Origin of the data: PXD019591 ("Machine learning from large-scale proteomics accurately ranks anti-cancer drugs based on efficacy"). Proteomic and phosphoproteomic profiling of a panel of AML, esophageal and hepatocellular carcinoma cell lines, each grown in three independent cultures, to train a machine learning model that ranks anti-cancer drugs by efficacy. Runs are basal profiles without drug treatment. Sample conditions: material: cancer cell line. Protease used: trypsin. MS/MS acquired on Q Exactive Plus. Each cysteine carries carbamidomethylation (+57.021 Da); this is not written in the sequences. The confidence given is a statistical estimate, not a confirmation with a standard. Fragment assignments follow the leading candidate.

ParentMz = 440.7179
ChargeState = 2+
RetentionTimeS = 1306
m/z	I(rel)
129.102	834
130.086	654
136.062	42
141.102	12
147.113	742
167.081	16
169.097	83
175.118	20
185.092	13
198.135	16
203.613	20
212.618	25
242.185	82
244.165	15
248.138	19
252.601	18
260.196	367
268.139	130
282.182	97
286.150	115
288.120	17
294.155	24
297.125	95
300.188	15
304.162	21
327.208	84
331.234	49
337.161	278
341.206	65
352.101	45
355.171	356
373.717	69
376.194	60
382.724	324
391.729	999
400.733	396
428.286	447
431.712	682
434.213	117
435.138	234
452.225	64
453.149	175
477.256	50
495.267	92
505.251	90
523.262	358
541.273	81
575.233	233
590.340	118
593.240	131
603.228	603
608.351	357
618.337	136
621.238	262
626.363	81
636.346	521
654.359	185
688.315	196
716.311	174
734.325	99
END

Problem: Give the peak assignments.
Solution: 129.102 y1-H2O+; 130.086 y1-NH3+; 141.102 int(PA-CO); 147.113 y1+; 169.097 int(PA); 242.185 y2-H2O+; 260.196 y2+; 268.139 b2-H2O+; 282.182 int(PAL); 286.150 b2+; 327.208 y6-H3PO4++; 331.234 y3+; 355.171 b3-H3PO4+; 376.194 y6++; 391.729 precursor-H3PO4++; 428.286 y4+; 431.712 precursor-H2O++; 435.138 b3-H2O+; 452.225 b4-H3PO4+; 453.149 b3+; 523.262 b5-H3PO4+; 593.240 a5+; 603.228 b5-H2O+; 621.238 b5+; 636.346 b6-H3PO4+; 716.311 b6-H2O+; 734.325 b6+

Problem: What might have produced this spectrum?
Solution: ERS(ph)PALK
Confidence in the match: very high, 99%

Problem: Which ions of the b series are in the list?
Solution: b2, b3, b5 and b6.

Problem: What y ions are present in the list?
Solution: y1, y2, y3, y4 and y6.

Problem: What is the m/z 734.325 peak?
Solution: Assignment for m/z 734.325: b6+, i.e. the first 6 residues (ERSPAL), charge 1+.